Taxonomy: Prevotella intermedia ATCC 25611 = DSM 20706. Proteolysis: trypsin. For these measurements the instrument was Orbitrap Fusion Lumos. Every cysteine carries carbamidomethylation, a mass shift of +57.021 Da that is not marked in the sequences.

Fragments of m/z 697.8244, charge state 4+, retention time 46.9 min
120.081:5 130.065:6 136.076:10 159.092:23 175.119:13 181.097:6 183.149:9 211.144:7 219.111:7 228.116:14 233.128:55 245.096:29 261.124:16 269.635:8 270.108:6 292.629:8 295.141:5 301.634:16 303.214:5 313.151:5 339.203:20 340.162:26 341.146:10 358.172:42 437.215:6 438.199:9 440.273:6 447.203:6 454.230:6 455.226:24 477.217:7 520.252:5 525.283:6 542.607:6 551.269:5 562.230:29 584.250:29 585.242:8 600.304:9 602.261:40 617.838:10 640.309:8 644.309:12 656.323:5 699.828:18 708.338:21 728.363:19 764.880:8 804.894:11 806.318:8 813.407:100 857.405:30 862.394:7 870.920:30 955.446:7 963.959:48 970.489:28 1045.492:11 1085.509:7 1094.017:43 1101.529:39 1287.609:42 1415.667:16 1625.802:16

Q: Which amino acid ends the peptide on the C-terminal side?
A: Arginine, written R.

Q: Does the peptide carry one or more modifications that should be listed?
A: Yes, the following: oxidation on M6.

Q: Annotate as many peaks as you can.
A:
ion	m/z
y1 +R	175.119
y2 +K	303.214
y3 +H	440.273
y4 +C	600.304
y5 +Q	728.363
y6 +E	857.405
y7 +I	970.489
y8 +M	1101.529
y8 2+	551.269
y9 +W	1287.609
y9 2+	644.309
y10 +Q	1415.667
y10 2+	708.338
y11 2+ +L	764.880
y12 +P	1625.802
y12 2+	813.407
y12 3+	542.607
y13 2+ +D	870.920
y14 2+ +W	963.959
y15 2+ +Y	1045.492
y16 2+ +P	1094.017
b4	358.172
b5 +P	455.226
b6 +M[Oxidation]	602.261
y10-NH3 2+	699.828
y12-NH3 2+	804.894
y14-NH3 2+	955.446
y16-NH3 2+	1085.509
b3-NH3	270.108
b4-H2O	340.162
b4-NH3	341.146
b5-H2O	437.215
b5-NH3	438.199
b6-H2O	584.250
PL-CO internal	183.149
PL internal	211.144
PY-CO internal	233.128
PM[Oxidation] internal	245.096
PY internal	261.124
PLQ internal	339.203
PYW internal	447.203
DPLQ internal	454.230
PLQW internal	525.283
PYWD internal	562.230
PLQWM internal	656.323
PM[Oxidation]PYWD internal	806.318
imm. Y	136.076
imm. W	159.092

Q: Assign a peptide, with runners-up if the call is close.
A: QGTAPM[Oxidation]PYWDPLQWMIEQCHKR
Assignment confidence: 99%
Also possible: none in contention

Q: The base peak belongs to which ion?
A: m/z 813.407 is assigned as y12 2+, that is, the last 12 residues (PLQWMIEQCHKR), charge 2+.

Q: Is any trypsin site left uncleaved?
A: The missed-cleavage count is 1, with no cut after K21.